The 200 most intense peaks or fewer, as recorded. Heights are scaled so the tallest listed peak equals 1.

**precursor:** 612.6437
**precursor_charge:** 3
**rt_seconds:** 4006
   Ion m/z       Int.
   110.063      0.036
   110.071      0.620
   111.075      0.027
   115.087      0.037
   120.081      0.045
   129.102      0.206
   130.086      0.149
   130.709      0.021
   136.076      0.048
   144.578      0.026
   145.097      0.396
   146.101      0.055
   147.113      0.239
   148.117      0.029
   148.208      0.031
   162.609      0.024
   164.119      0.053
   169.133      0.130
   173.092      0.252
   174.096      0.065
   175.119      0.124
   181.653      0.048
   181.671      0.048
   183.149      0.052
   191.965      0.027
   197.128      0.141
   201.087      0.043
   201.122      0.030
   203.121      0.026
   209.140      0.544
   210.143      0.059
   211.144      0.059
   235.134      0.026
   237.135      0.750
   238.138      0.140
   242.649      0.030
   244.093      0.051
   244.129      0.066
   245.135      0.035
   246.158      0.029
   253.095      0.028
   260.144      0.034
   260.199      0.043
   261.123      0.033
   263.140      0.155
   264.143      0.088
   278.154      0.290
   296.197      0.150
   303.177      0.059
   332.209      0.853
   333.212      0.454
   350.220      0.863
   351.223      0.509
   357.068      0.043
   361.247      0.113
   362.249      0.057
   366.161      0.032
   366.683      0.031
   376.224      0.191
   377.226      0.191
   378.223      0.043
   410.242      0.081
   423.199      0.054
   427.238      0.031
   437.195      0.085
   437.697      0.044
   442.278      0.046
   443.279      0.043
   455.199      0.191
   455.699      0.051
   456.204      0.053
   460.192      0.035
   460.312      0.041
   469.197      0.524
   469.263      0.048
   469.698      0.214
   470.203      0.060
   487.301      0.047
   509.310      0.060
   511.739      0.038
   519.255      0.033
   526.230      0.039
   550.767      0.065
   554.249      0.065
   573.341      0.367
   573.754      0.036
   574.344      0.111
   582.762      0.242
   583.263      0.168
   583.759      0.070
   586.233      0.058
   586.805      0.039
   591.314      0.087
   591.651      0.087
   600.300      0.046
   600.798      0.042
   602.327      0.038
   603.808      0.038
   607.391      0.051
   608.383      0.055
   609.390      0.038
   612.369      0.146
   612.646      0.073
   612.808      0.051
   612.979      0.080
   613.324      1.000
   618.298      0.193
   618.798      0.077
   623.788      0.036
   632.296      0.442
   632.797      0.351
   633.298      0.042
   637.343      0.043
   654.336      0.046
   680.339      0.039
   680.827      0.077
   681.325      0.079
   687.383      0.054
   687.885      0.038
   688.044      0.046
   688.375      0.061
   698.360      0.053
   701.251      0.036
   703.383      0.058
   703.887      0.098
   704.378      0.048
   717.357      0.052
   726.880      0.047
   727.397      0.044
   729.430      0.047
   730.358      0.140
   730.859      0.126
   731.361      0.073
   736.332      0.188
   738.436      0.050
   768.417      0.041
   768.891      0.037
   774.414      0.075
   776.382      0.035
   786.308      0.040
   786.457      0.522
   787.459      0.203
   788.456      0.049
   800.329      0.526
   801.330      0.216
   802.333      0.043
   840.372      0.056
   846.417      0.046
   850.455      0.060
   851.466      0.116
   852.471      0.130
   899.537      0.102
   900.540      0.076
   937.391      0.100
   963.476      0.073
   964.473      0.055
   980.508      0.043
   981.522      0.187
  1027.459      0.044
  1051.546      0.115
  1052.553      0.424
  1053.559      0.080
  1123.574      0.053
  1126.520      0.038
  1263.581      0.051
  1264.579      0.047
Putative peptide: HVM[+15.9949]SDVDHIGGVPVVMK
P(correct): 0.99
Mods: oxidation on M3; Elemental formula: C79H130N22O24S2; Calculated mass: 1834.9070 Da; Error: +1.2 ppm; Matched intensity: 48%; Cleavages seen: 13 of 16; Protein's organism: Mycobacterium tuberculosis; Precursor neutral mass: 1834.909 Da; Residues the ladder does not order: H1-V2, S4-D5, V6-D7
Explained peaks:
ion	m/z
b2	237.135
immonium H	110.071
a2	209.140
b7	800.329
b8(2+)	469.197
y8	786.457
b12(2+)	632.296
y5	573.341
b12(2+)+i	632.797
y2	278.154
b11(2+)	582.762
y1	147.113
b7+i	801.330
b8(2+)+i	469.698
y1-H2O	129.102
y8+i	787.459
y3	377.226
b7-CH4SO	736.332
b11(2+)+i	583.263
int VPV	296.197
y1-NH3	130.086
int VP	197.128
b14(2+)	730.358
b2+i	238.138
int VP-CO	169.133
b14(2+)+i	730.859
y5+i	574.344
y9	899.537
b8	937.391
parent-CH4SO(3+)	591.314
parent-CH4SO(3+)+i	591.651
parent(3+)+i	612.979
b13(2+)+i	681.325
b13(2+)	680.827
y9+i	900.540
b14(2+)+2i	731.361
parent(3+)	612.646
b11(2+)+2i	583.759
b10(2+)	554.249
b8(2+)+2i	470.203
a2+i	210.143
b5	586.233
int DHIG	423.199
b12	1263.581
y8+2i	788.456
y14(2+)	726.880
b12+i	1264.579
y7	729.430
b7+2i	802.333
b12(2+)+2i	633.298
b11-H2O(2+)	573.754
b8-H2O(2+)	460.192
y2-H2O	260.144
y2-NH3	261.123
b3-H2O	366.161
int PVVM	427.238
y1+i	148.117
int DH	253.095
immonium H+i	111.075

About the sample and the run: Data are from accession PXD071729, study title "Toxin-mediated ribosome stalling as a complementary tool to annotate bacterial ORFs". Biological source: Mycobacterium tuberculosis H37Rv. For digestion, trypsin was used. The peptides were measured on Orbitrap Eclipse.